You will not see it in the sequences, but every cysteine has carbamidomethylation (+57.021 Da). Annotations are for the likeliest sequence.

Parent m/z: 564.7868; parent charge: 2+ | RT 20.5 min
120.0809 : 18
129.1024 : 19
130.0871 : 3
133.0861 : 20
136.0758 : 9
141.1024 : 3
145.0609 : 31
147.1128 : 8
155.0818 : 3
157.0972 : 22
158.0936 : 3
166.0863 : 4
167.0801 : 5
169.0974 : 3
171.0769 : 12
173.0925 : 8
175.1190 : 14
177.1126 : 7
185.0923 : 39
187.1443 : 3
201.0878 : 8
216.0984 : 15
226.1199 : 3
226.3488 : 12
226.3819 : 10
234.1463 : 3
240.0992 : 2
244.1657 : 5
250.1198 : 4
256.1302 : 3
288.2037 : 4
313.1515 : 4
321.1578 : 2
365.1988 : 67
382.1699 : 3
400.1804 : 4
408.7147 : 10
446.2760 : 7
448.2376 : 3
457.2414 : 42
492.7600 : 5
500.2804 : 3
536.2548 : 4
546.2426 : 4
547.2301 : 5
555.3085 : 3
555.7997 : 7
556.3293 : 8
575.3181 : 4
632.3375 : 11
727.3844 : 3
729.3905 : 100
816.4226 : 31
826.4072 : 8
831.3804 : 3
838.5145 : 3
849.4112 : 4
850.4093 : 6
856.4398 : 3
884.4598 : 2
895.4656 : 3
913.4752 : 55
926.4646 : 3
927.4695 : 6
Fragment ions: y1 (175.12) | y2 (288.20) | y4 (446.28) | y5 (575.32) | y6 (632.34) | y7 (729.39) | y7++ (365.20) | y8 (816.42) | y8++ (408.71) | y9 (913.48) | y9++ (457.24) | y10++ (492.76) | b2 (145.06) | b3 (216.10) | b4 (313.15) | b5 (400.18) | y1-NH3 (158.09) | y9-H2O (895.47) | y9-H2O++ (448.24) | b5-H2O (382.17) | int AP-CO (141.10) | int PG (155.08) | int PS-CO (157.10) | int PS-H2O (167.08) | int AP (169.10) | int EA-CO (173.09) | int PS (185.09) | int EA (201.09) | int GAP (226.12) | int APS (256.13)
First choice: SGAPSPGEASLR, 99%
Modified residues: none; Molecular formula: C46H77N15O18; Calculated monoisotopic mass: 1127.5571 Da; Share of listed intensity explained: 70%; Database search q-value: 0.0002; Protein: Isoform 6 of Spermatogenesis-associated protein 13 (SPATA13, Q96N96-6); Species: Homo sapiens; Order not shown by the fragments: S1-G2, A9-S10

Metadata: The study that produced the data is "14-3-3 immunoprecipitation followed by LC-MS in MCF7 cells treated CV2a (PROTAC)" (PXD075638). The sample was sourced from Homo sapiens. Conditions of this sample: strain: MCF7; material: cells; extract: pan-14-3-3 immunoprecipitation. Digestion: trypsin. Instrument = Orbitrap Exploris 480; fragmentation = HCD.